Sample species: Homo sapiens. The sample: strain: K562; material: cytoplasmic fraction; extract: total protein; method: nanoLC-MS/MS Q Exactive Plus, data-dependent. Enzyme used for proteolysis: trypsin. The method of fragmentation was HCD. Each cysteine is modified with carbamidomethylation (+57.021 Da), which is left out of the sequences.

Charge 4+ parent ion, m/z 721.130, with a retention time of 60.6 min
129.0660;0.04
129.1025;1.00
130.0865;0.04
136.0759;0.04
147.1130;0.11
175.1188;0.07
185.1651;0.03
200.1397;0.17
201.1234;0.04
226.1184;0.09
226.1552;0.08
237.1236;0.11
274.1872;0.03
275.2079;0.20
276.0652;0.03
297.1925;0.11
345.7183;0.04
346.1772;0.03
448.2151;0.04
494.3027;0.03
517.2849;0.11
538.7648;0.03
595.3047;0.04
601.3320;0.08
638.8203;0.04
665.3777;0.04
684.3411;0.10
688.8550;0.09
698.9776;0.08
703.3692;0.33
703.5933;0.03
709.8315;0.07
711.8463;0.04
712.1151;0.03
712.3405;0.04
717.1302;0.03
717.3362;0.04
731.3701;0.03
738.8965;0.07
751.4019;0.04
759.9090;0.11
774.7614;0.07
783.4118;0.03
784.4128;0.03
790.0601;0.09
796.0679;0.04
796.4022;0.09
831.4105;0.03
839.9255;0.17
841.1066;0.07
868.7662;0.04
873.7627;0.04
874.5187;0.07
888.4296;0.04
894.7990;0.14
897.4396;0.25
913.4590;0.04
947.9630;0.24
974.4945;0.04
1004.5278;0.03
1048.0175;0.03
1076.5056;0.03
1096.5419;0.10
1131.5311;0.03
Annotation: 129.1025 y(1)-H2O | 130.0865 y(1)-NH3 | 147.1130 y(1) | 200.1397 b(2) | 201.1234 int(SL) | 226.1552 int(KP) | 275.2079 y(2) | 276.0652 int(DC) | 297.1925 b(3) | 345.7183 b(7)++ | 494.3027 b(10)++ | 517.2849 y(9)++ | 703.3692 y(13)++ | 731.3701 y(20)+++ | 738.8965 b(14)++ | 751.4019 y(14)-NH3++ | 759.9090 y(14)++ | 796.0679 y(22)+++ | 796.4022 y(22)+++ isotope | 831.4105 y(15)-NH3++ | 839.9255 y(15)++ | 874.5187 b(9) | 888.4296 y(16)-H2O++ | 894.7990 y(25)+++ | 897.4396 y(16)++ | 947.9630 y(17)++ | 1048.0175 y(19)++ | 1096.5419 y(20)++
Sequences that fit:
1. AKPKAPPPSLTDCIGTVDSRAESIDKK | 99%
Modified residues: only the fixed ones | Molecular formula: C123H209N35O42S | Calculated mass: 2880.5015 Da | Explained intensity: 68% | Source protein: Charged multivesicular body protein 5 (CHMP5, Q9NZZ3) | Taxon: Homo sapiens